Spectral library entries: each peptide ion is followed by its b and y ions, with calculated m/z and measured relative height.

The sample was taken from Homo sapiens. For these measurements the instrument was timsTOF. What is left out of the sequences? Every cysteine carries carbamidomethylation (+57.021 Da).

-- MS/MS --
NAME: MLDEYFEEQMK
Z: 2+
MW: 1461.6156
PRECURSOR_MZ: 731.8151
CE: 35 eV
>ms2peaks
m/z = 245.132 | i = 56 | label = b2
m/z = 278.153 | i = 59 | label = y2
m/z = 360.159 | i = 48 | label = b3
m/z = 406.212 | i = 73 | label = y3
m/z = 489.201 | i = 39 | label = b4
m/z = 535.254 | i = 96 | label = y4
m/z = 652.265 | i = 26 | label = b5
m/z = 664.297 | i = 51 | label = y5
m/z = 811.365 | i = 100 | label = y6
m/z = 974.429 | i = 66 | label = y7
m/z = 1103.471 | i = 81 | label = y8
m/z = 1185.477 | i = 26 | label = b9
m/z = 1218.498 | i = 70 | label = y9
m/z = 1331.582 | i = 30 | label = y10

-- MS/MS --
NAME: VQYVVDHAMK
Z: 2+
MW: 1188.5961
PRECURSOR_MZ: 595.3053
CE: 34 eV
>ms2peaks
m/z = 278.153 | i = 74 | label = y2
m/z = 486.249 | i = 64 | label = y4
m/z = 490.266 | i = 57 | label = b4
m/z = 589.334 | i = 64 | label = b5
m/z = 601.276 | i = 100 | label = y5
m/z = 700.345 | i = 91 | label = y6
m/z = 799.413 | i = 77 | label = y7
m/z = 962.476 | i = 100 | label = y8
m/z = 1090.535 | i = 47 | label = y9

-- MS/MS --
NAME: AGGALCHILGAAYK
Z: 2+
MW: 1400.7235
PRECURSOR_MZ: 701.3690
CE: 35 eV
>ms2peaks
m/z = 310.176 | i = 93 | label = y2
m/z = 381.213 | i = 46 | label = y3
m/z = 509.272 | i = 88 | label = y5
m/z = 622.356 | i = 55 | label = y6
m/z = 667.298 | i = 38 | label = b7
m/z = 735.440 | i = 100 | label = y7
m/z = 780.382 | i = 89 | label = b8
m/z = 872.499 | i = 41 | label = y8
m/z = 893.466 | i = 43 | label = b9
m/z = 950.488 | i = 66 | label = b10
m/z = 1021.525 | i = 35 | label = b11
m/z = 1032.530 | i = 58 | label = y9
m/z = 1092.562 | i = 78 | label = b12
m/z = 1145.614 | i = 66 | label = y10
m/z = 1255.625 | i = 36 | label = b13

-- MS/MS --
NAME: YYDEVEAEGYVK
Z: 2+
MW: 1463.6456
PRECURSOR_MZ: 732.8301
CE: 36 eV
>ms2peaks
m/z = 327.134 | i = 66 | label = b2
m/z = 409.245 | i = 85 | label = y3
m/z = 442.161 | i = 32 | label = b3
m/z = 466.266 | i = 33 | label = y4
m/z = 571.203 | i = 63 | label = b4
m/z = 666.346 | i = 43 | label = y6
m/z = 795.388 | i = 28 | label = y7
m/z = 894.457 | i = 100 | label = y8
m/z = 1023.499 | i = 64 | label = y9
m/z = 1138.526 | i = 93 | label = y10
m/z = 1301.590 | i = 86 | label = y11

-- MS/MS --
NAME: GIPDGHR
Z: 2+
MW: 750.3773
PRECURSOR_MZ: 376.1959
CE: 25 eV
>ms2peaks
m/z = 312.178 | i = 52 | label = y2
m/z = 369.199 | i = 96 | label = y3
m/z = 383.193 | i = 100 | label = b4
m/z = 484.226 | i = 41 | label = y4
m/z = 581.279 | i = 80 | label = y5

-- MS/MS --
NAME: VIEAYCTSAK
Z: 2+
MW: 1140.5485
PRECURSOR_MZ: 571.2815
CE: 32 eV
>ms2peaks
m/z = 213.160 | i = 11 | label = b2
m/z = 305.182 | i = 26 | label = y3
m/z = 342.202 | i = 37 | label = b3
m/z = 406.230 | i = 25 | label = y4
m/z = 413.239 | i = 8 | label = b4
m/z = 566.260 | i = 28 | label = y5
m/z = 576.303 | i = 13 | label = b5
m/z = 729.324 | i = 65 | label = y6
m/z = 800.361 | i = 87 | label = y7
m/z = 929.403 | i = 100 | label = y8
m/z = 1042.487 | i = 19 | label = y9

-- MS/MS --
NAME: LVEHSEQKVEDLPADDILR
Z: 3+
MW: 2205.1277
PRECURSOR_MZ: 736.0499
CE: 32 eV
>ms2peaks
m/z = 342.202 | i = 31 | label = b3
m/z = 400.219 | i = 48 | label = y7 2+
m/z = 401.287 | i = 23 | label = y3
m/z = 412.201 | i = 53 | label = b7 2+
m/z = 476.248 | i = 56 | label = b8 2+
m/z = 479.261 | i = 40 | label = b4
m/z = 516.314 | i = 30 | label = y4
m/z = 525.783 | i = 33 | label = b9 2+
m/z = 590.304 | i = 13 | label = b10 2+
m/z = 631.341 | i = 37 | label = y5
m/z = 647.817 | i = 35 | label = b11 2+
m/z = 692.378 | i = 42 | label = y12 2+
m/z = 695.336 | i = 30 | label = b6
m/z = 702.378 | i = 58 | label = y6
m/z = 704.359 | i = 72 | label = b12 2+
m/z = 752.886 | i = 44 | label = b13 2+
m/z = 756.407 | i = 58 | label = y13 2+
m/z = 799.431 | i = 100 | label = y7
m/z = 820.928 | i = 30 | label = y14 2+
m/z = 823.394 | i = 24 | label = b7
m/z = 845.918 | i = 21 | label = b15 2+
m/z = 864.444 | i = 45 | label = y15 2+
m/z = 903.431 | i = 37 | label = b16 2+
m/z = 912.515 | i = 49 | label = y8
m/z = 932.974 | i = 62 | label = y16 2+
m/z = 951.489 | i = 34 | label = b8
m/z = 997.495 | i = 25 | label = y17 2+
m/z = 1027.542 | i = 13 | label = y9
m/z = 1050.558 | i = 24 | label = b9
m/z = 1156.584 | i = 15 | label = y10
m/z = 1294.627 | i = 11 | label = b11
m/z = 1407.711 | i = 9 | label = b12

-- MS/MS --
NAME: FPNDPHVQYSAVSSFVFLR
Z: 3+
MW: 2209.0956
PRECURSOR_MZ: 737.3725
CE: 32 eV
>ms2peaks
m/z = 245.128 | i = 56 | label = b2
m/z = 354.659 | i = 100 | label = b6 2+
m/z = 435.271 | i = 53 | label = y3
m/z = 468.222 | i = 73 | label = b8 2+
m/z = 474.198 | i = 73 | label = b4
m/z = 477.774 | i = 86 | label = y8 2+
m/z = 513.293 | i = 63 | label = y9 2+
m/z = 534.340 | i = 34 | label = y4
m/z = 549.754 | i = 26 | label = b9 2+
m/z = 593.270 | i = 88 | label = b10 2+
m/z = 628.788 | i = 54 | label = b11 2+
m/z = 678.323 | i = 51 | label = b12 2+
m/z = 681.408 | i = 44 | label = y5
m/z = 702.370 | i = 34 | label = y12 2+
m/z = 708.310 | i = 42 | label = b6
m/z = 721.839 | i = 52 | label = b13 2+
m/z = 768.440 | i = 56 | label = y6
m/z = 807.378 | i = 41 | label = b7
m/z = 838.889 | i = 61 | label = b15 2+
m/z = 855.472 | i = 71 | label = y7
m/z = 868.960 | i = 44 | label = y15 2+
m/z = 935.437 | i = 21 | label = b8
m/z = 954.541 | i = 58 | label = y8
m/z = 983.495 | i = 21 | label = y17 2+
m/z = 1025.578 | i = 39 | label = y9
m/z = 1032.021 | i = 31 | label = y18 2+
m/z = 1098.500 | i = 28 | label = b9
m/z = 1112.610 | i = 24 | label = y10
m/z = 1256.569 | i = 46 | label = b11
m/z = 1275.673 | i = 23 | label = y11

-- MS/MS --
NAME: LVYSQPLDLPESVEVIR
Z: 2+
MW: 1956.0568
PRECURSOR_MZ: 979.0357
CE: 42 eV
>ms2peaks
m/z = 288.203 | i = 9 | label = y2
m/z = 376.223 | i = 37 | label = b3
m/z = 387.271 | i = 23 | label = y3
m/z = 463.255 | i = 21 | label = b4
m/z = 516.314 | i = 50 | label = y4
m/z = 591.314 | i = 100 | label = b5
m/z = 615.382 | i = 13 | label = y5
m/z = 688.366 | i = 16 | label = b6
m/z = 702.414 | i = 23 | label = y6
m/z = 801.451 | i = 13 | label = b7
m/z = 831.457 | i = 18 | label = y7
m/z = 916.477 | i = 16 | label = b8
m/z = 928.510 | i = 82 | label = y8
m/z = 1029.562 | i = 17 | label = b9
m/z = 1041.594 | i = 15 | label = y9
m/z = 1156.621 | i = 17 | label = y10
m/z = 1269.705 | i = 21 | label = y11
m/z = 1366.758 | i = 22 | label = y12
m/z = 1441.757 | i = 17 | label = b13
m/z = 1581.848 | i = 13 | label = y14

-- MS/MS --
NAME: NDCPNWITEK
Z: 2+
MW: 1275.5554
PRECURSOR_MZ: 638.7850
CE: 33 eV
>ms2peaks
m/z = 276.155 | i = 96 | label = y2
m/z = 377.203 | i = 62 | label = y3
m/z = 390.108 | i = 75 | label = b3
m/z = 490.287 | i = 46 | label = y4
m/z = 676.366 | i = 51 | label = y5
m/z = 787.283 | i = 54 | label = b6
m/z = 790.409 | i = 47 | label = y6
m/z = 887.462 | i = 34 | label = y7
m/z = 900.367 | i = 100 | label = b7
m/z = 1047.493 | i = 24 | label = y8

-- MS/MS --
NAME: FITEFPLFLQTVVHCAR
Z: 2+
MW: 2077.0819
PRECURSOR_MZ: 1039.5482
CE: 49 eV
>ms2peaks
m/z = 261.160 | i = 58 | label = b2
m/z = 362.207 | i = 57 | label = b3
m/z = 406.187 | i = 72 | label = y3
m/z = 491.250 | i = 51 | label = b4
m/z = 543.246 | i = 60 | label = y4
m/z = 638.318 | i = 52 | label = b5
m/z = 642.314 | i = 74 | label = y5
m/z = 735.371 | i = 42 | label = b6
m/z = 741.382 | i = 52 | label = y6
m/z = 842.430 | i = 52 | label = y7
m/z = 848.455 | i = 73 | label = b7
m/z = 970.489 | i = 100 | label = y8
m/z = 995.524 | i = 30 | label = b8
m/z = 1083.573 | i = 60 | label = y9
m/z = 1108.608 | i = 38 | label = b9
m/z = 1236.666 | i = 23 | label = b10
m/z = 1343.725 | i = 37 | label = y11
m/z = 1440.778 | i = 50 | label = y12
m/z = 1587.846 | i = 31 | label = y13
m/z = 1672.910 | i = 30 | label = b14

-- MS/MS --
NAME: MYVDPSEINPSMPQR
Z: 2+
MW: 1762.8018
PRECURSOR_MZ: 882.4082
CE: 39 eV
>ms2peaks
m/z = 295.111 | i = 53 | label = b2
m/z = 303.178 | i = 26 | label = y2
m/z = 394.180 | i = 41 | label = b3
m/z = 400.230 | i = 72 | label = y3
m/z = 509.206 | i = 100 | label = b4
m/z = 531.271 | i = 19 | label = y4
m/z = 606.259 | i = 23 | label = b5
m/z = 618.303 | i = 25 | label = y5
m/z = 715.356 | i = 19 | label = y6
m/z = 822.334 | i = 16 | label = b7
m/z = 829.398 | i = 36 | label = y7
m/z = 935.418 | i = 15 | label = b8
m/z = 942.483 | i = 21 | label = y8
m/z = 1049.461 | i = 22 | label = b9
m/z = 1071.525 | i = 12 | label = y9
m/z = 1158.557 | i = 21 | label = y10
m/z = 1233.546 | i = 15 | label = b11
m/z = 1255.610 | i = 17 | label = y11
m/z = 1364.586 | i = 8 | label = b12
m/z = 1370.637 | i = 36 | label = y12
m/z = 1469.705 | i = 15 | label = y13

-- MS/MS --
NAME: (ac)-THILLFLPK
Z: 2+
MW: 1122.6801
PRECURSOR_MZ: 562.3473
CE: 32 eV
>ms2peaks
m/z = 244.166 | i = 44 | label = y2
m/z = 281.124 | i = 30 | label = b2
m/z = 357.250 | i = 100 | label = y3
m/z = 394.208 | i = 60 | label = b3
m/z = 504.318 | i = 53 | label = y4
m/z = 507.293 | i = 73 | label = b4
m/z = 617.402 | i = 25 | label = y5
m/z = 620.377 | i = 55 | label = b5
m/z = 730.486 | i = 44 | label = y6
m/z = 767.445 | i = 51 | label = b6
m/z = 843.570 | i = 45 | label = y7
m/z = 980.629 | i = 29 | label = y8